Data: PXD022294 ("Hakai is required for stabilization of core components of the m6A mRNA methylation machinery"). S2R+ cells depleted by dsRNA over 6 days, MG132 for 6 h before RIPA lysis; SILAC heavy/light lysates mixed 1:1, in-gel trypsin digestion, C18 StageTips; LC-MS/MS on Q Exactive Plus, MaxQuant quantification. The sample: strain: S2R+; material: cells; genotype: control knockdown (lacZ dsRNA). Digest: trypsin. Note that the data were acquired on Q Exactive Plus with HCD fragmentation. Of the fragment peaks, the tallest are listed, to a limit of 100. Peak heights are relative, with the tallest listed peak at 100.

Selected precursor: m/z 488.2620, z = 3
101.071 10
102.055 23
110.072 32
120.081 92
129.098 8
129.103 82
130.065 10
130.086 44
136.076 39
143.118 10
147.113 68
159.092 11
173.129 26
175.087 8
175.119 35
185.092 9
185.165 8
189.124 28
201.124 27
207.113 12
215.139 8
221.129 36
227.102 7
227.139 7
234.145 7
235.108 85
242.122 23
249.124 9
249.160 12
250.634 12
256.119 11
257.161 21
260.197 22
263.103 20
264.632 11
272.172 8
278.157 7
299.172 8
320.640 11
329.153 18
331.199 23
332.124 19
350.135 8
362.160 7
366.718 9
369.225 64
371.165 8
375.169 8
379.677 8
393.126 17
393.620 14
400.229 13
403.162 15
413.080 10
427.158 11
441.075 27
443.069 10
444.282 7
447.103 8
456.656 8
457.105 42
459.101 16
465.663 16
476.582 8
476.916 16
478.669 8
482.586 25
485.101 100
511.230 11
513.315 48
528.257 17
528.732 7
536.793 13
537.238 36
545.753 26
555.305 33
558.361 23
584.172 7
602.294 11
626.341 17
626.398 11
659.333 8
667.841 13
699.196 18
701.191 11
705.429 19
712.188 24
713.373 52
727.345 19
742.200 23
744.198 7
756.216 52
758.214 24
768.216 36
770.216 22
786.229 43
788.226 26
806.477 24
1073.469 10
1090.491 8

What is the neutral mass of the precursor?
Applying (m/z − 1.00728) × 3 yields 1461.764 Da.

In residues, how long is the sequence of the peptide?
The peptide has 12 residues.

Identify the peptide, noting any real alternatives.
  KDFHETFANLIK: 99%

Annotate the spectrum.
102.055 [E immonium], 110.072 [H immonium], 120.081 [F immonium], 129.103 [y1-H2O], 130.086 [y1-NH3], 147.113 [y1], 227.102 [b2-NH3], 256.119 [b4-NH3++], 260.197 [y2], 264.632 [b4++], 299.172 [int(ANL)], 320.640 [b5-NH3++], 329.153 [b5++], 371.165 [b6-NH3++], 379.677 [b6++], 482.586 [p-NH3+++], 511.230 [b4-NH3], 528.257 [b4], 536.793 [y9++], 537.238 [b9-NH3++], 545.753 [b9++], 558.361 [y5], 602.294 [b10++], 659.333 [y11-NH3++], 667.841 [y11++], 705.429 [y6], 806.477 [y7], 1073.469 [b9-NH3], 1090.491 [b9]

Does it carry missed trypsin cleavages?
1, on the C-terminal side of K1.